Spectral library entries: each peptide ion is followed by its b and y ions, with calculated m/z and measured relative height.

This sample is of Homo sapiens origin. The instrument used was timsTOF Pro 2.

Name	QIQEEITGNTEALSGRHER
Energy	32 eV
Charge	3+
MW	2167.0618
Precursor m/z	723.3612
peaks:
441.220 [0.582] [y3] 463.252 [0.698] [y8^2+] 578.297 [0.116] [y10^2+] 628.294 [0.349] [b5] 635.318 [0.918] [y11^2+]
663.829 [0.686] [y12^2+] 714.353 [0.360] [y13^2+] 741.375 [0.198] [y6] 741.378 [0.128] [b6] 770.895 [0.826] [y14^2+]
864.432 [0.791] [b16^2+] 899.938 [0.430] [y16^2+] 963.967 [1.000] [y17^2+] 997.482 [0.442] [b18^2+]
$$$$

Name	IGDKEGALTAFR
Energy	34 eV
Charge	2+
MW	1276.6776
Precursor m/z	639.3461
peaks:
322.187 [0.345] [y2] 414.235 [0.372] [b4] 494.272 [0.389] [y4] 543.277 [0.478] [b5] 600.299 [0.363] [b6]
607.356 [0.637] [y5] 671.336 [0.195] [b7] 678.393 [1.000] [y6] 735.415 [0.858] [y7] 864.457 [0.354] [y8]
956.505 [0.257] [b10] 992.552 [0.389] [y9] 1103.573 [0.089] [b11] 1107.579 [0.186] [y10] 1164.601 [0.381] [y11]
$$$$

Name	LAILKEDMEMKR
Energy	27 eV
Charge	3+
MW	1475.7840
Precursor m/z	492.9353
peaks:
434.254 [0.667] [y3] 533.755 [0.467] [y8^2+] 563.297 [1.000] [y4] 590.297 [0.883] [y9^2+] 646.839 [0.967] [y10^2+]
682.357 [0.917] [y11^2+] 694.337 [0.900] [y5] 809.364 [0.633] [y6] 938.407 [0.333] [y7] 1066.502 [0.817] [y8]
1179.586 [0.850] [y9]
$$$$

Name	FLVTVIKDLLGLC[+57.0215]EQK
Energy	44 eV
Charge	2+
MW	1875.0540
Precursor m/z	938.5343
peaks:
261.160 [0.180] [b2] 275.171 [0.688] [y2] 360.228 [0.180] [b3] 461.276 [0.853] [b4] 560.344 [0.983] [b5]
564.245 [0.164] [y4] 734.350 [0.820] [y6] 847.434 [0.524] [y7] 916.550 [0.197] [b8] 1029.634 [0.574] [b9]
1075.545 [1.000] [y9] 1142.718 [0.328] [b10] 1203.640 [0.197] [y10] 1312.824 [0.803] [b12] 1316.724 [0.951] [y11]
1615.909 [0.164] [y14]
$$$$

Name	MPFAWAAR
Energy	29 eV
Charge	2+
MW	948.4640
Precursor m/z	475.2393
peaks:
317.193 [0.605] [y3] 376.169 [0.293] [b3] 503.272 [0.937] [y4] 574.310 [1.000] [y5] 721.378 [0.338] [y6]
818.431 [0.433] [y7]
$$$$

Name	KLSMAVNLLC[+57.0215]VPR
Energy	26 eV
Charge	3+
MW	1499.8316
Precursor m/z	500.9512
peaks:
272.172 [0.112] [y2] 322.681 [0.626] [y5^2+] 329.218 [0.196] [b3] 371.240 [0.234] [y3] 460.259 [0.243] [b4]
521.297 [0.533] [y9^2+] 531.271 [1.000] [y4] 531.296 [0.467] [b5] 630.334 [0.103] [y11^2+] 630.364 [0.495] [b6]
644.355 [0.318] [y5] 744.407 [0.383] [b7] 757.439 [0.308] [y6] 857.491 [0.206] [b8] 871.482 [0.402] [y7]
970.550 [0.093] [y8] 970.575 [0.411] [b9]
$$$$

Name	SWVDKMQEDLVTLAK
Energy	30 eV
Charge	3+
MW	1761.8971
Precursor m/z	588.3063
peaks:
274.119 [0.311] [b2] 331.234 [0.472] [y3] 373.187 [0.330] [b3] 432.282 [1.000] [y4] 531.350 [0.094] [y5]
638.352 [0.340] [y11^2+] 644.434 [0.528] [y6] 695.866 [0.792] [y12^2+] 745.400 [0.274] [y13^2+] 747.349 [0.490] [b6]
759.461 [0.104] [y7] 888.504 [0.217] [y8] 1016.562 [0.255] [y9] 1147.603 [0.141] [y10]
$$$$

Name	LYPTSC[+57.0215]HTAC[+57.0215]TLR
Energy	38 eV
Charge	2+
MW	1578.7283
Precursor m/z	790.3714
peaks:
475.255 [0.827] [b4] 549.281 [1.000] [y4] 562.287 [0.296] [b5] 620.318 [0.506] [y5] 721.366 [0.654] [y6]
858.425 [0.259] [y7] 1105.488 [0.123] [y9] 1206.535 [0.444] [y10] 1303.588 [0.469] [y11]
$$$$